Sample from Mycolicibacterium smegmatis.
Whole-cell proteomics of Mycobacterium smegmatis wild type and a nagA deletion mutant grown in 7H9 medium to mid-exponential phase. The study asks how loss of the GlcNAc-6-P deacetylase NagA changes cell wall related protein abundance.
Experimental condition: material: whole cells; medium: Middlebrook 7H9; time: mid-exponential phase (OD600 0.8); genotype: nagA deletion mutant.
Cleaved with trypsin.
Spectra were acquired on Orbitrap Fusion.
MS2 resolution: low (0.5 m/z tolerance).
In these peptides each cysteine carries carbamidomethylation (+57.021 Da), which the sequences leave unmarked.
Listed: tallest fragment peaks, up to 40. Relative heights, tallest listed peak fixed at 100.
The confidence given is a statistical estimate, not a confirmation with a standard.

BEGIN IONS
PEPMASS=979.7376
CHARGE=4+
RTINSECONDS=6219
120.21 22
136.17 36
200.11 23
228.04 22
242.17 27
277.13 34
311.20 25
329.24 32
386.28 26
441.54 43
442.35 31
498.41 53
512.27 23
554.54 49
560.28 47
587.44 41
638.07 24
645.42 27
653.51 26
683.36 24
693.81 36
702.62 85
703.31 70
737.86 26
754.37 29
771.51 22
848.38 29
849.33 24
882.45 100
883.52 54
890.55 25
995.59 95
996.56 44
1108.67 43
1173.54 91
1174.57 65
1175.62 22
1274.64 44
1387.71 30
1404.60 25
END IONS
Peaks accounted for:
882.45  b8
995.59  b9
1173.54  y10
1174.57  y10 13C
883.52  b8 13C
498.41  b9(2+)
996.56  b9 13C
1274.64  y11
1108.67  b10
587.44  y10(2+)
136.17  Y immonium
1387.71  y12
754.37  b7
653.51  b12-H2O(2+)
1404.60  y25(2+)
890.55  y7
638.07  y11(2+)
683.36  b6
512.27  y4
120.21  F immonium
228.04  b4(2+)
Top hit: IGHFVEAQILQSLGVDYVDESEVLTPADYTNHIDK, 90%
Modifications: none
Calculated monoisotopic mass: 3914.9214 Da
Precursor error: -0.0 ppm
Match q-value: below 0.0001
Source protein: Pyridoxal 5'-phosphate synthase subunit PdxS (pdxS, A0QWG8)
Position in protein: 93-127
Measured neutral mass: 3914.921 Da